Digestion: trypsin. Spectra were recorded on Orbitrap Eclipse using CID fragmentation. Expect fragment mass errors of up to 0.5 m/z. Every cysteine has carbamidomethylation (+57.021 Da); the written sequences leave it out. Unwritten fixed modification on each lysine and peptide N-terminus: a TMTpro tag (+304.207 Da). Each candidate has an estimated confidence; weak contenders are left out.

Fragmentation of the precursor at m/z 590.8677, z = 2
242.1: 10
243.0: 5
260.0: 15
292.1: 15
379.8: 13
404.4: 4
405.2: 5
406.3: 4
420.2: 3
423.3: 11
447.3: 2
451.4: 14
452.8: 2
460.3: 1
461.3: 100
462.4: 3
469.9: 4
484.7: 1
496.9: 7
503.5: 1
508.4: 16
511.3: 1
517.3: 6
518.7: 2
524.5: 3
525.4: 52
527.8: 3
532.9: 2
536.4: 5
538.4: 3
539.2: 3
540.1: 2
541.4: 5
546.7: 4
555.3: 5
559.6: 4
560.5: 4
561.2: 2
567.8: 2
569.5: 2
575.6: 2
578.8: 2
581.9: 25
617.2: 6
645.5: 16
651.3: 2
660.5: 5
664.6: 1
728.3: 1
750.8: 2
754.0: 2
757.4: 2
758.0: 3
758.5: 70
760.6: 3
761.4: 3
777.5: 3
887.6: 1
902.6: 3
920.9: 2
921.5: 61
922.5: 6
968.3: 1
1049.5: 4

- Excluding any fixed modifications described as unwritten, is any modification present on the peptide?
  No reportable modification.

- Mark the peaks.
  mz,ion
242.1,y2-H2O
260.0,y2
404.4,b1
405.2,y3-H2O
423.3,y3
517.3,b2
536.4,y4
581.9,precursor-H2O 2+
645.5,b3
758.5,b4
760.6,y6-NH3
777.5,y6
921.5,b5
922.5,b5 isotope
1049.5,b6

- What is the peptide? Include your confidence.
  VLQLYQI
How sure: firm

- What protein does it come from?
  Cytoplasmic dynein 1 heavy chain 1 (Dync1h1, Q9JHU4), residues 2205 to 2211.

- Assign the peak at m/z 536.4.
  m/z 536.4 corresponds to y4, i.e. the last 4 residues (LYQI), charge 1+.

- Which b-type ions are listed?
  b1, b2, b3, b4, b5 and b6.

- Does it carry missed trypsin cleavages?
  No, none.